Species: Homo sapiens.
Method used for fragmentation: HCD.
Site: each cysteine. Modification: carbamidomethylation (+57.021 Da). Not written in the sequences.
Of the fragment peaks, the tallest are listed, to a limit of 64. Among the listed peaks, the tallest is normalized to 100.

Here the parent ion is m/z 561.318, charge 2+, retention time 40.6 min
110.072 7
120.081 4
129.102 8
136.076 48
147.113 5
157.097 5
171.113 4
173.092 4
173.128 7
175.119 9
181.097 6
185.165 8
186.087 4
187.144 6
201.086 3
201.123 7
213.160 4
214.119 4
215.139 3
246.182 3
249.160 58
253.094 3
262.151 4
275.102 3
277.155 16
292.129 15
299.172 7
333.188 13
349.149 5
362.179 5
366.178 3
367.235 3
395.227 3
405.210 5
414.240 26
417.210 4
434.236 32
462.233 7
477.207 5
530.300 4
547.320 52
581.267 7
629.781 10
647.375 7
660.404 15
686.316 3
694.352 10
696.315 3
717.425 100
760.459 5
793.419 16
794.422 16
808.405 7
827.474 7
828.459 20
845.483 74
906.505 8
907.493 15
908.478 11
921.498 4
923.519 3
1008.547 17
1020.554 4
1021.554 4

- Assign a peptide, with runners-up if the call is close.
  IYQGILTASR
Estimated confidence: 99%

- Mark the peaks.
  136.076 -> imm Y, 171.113 -> internal GI, 173.092 -> internal TA, 175.119 -> y1, 186.087 -> internal QG, 187.144 -> internal LT-CO, 215.139 -> internal LT, 249.160 -> a2, 262.151 -> y2, 277.155 -> b2, 292.129 -> internal YQ, 299.172 -> internal QGI, 333.188 -> y3, 349.149 -> internal YQG, 405.210 -> b3, 414.240 -> y8-H2O 2+, 417.210 -> y4-NH3, 434.236 -> y4, 462.233 -> b4, 547.320 -> y5, 660.404 -> y6, 717.425 -> y7, 827.474 -> y8-H2O, 828.459 -> y8-NH3, 845.483 -> y8, 1008.547 -> y9

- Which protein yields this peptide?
  Protein phosphatase Slingshot homolog 3 (SSH3, Q8TE77), residues 462 to 471.

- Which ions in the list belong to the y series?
  y1, y2, y3, y4, y5, y6, y7, y8 and y9.